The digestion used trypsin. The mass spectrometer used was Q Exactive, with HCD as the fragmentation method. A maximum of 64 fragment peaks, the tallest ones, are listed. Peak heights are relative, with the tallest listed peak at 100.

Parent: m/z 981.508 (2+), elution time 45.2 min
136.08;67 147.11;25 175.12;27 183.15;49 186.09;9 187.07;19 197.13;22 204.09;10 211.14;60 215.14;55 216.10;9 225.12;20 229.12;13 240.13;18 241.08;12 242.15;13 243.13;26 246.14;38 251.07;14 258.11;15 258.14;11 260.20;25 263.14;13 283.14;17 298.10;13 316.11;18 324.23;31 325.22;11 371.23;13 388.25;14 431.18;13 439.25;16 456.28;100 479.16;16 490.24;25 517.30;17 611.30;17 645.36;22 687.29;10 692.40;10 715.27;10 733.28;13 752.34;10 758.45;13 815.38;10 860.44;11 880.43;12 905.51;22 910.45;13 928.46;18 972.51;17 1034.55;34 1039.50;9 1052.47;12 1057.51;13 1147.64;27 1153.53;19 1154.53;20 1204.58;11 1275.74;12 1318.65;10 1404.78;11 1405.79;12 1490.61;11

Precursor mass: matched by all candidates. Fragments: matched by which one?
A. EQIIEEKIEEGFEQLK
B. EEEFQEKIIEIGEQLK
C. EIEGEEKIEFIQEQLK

The answer is C.

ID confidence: 99%
Matched peaks:
y1	147.11
y2	260.20
y3	388.25
y4	517.30
y5	645.36
y6	758.45
y7	905.51
y8	1034.55
y9	1147.64
y10	1275.74
y11	1404.78
y14++	860.44
b2	243.13
b6	687.29
b7	815.38
b8	928.46
b9	1057.51
b10	1204.58
y3-NH3	371.23
b2-H2O	225.12
b8-H2O	910.45
b9-H2O	1039.50
a2	215.14
precursor-H2O++	972.51
EGE-H2O internal	298.10
EGE internal	316.11
y11 13C	1405.79